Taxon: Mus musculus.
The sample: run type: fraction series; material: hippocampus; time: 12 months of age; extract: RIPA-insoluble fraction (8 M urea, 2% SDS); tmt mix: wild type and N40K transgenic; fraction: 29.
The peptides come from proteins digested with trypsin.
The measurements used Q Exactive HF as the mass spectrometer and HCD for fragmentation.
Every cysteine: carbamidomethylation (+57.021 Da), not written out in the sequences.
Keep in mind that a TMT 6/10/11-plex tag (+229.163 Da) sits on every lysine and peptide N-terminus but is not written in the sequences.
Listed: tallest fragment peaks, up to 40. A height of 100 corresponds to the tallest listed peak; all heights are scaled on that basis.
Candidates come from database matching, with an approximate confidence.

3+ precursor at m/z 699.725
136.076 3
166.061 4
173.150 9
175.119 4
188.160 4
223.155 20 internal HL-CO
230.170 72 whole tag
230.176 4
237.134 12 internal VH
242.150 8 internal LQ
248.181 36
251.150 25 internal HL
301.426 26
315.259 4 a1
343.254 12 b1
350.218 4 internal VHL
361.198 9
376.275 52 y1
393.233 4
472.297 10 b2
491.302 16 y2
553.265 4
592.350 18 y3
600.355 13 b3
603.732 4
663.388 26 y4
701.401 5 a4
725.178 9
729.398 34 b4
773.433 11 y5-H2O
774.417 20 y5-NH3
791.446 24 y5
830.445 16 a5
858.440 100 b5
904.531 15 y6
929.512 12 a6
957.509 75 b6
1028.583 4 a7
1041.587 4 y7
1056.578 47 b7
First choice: LEQEEVVHLQATDK
Certainty: 99%
Calculated mass: 2096.1519 Da | Explained intensity: 85% | Backbone bonds with an ion: 13 of 13 | Residues the ladder does not order: none